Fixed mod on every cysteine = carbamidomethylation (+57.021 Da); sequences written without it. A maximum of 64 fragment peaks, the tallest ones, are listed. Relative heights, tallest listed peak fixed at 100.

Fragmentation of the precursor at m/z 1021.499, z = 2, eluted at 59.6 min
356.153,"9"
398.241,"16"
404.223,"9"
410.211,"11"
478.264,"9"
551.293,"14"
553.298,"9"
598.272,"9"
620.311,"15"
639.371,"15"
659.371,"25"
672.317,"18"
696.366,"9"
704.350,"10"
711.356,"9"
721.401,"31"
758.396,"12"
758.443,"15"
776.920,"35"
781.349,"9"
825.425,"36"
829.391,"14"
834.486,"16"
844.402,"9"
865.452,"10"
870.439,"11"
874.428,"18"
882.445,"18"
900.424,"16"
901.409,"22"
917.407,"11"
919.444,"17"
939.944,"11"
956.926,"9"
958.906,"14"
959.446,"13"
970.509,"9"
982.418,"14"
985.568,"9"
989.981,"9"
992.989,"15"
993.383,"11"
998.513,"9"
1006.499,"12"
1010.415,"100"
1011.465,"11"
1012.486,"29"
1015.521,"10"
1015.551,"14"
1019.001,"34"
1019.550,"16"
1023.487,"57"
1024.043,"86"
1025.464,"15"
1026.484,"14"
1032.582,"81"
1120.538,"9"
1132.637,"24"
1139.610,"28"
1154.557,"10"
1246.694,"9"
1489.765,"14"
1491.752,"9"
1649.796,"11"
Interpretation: LYEM[Oxidation]DENVPTLGLFTQR
How sure: high, 90%
Modifications: oxidation on M4; Calculated monoisotopic mass: 2040.9826 Da; Cleavages seen: 6 of 16; From protein: Sister-chromatid cohesion protein 3 (SCC3, O82265); Protein's organism: Arabidopsis thaliana; Precursor neutral mass: 2040.983 Da
Fragment assignments: b8 at 1010.42, y9 at 1032.58, y6 at 721.40, precursor-H2O(2+) at 1012.49, y15-H2O(2+) at 874.43, y7 at 834.49, y13 at 1489.77, a8 at 982.42, y4 at 551.29, y9-NH3 at 1015.55, b8-NH3 at 993.38, y3 at 404.22

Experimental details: Species of origin: Arabidopsis thaliana. Sample details: extract: IgG bead affinity purification, in-gel tryptic digest. Digestion enzyme: trypsin. Spectra were acquired on maXis.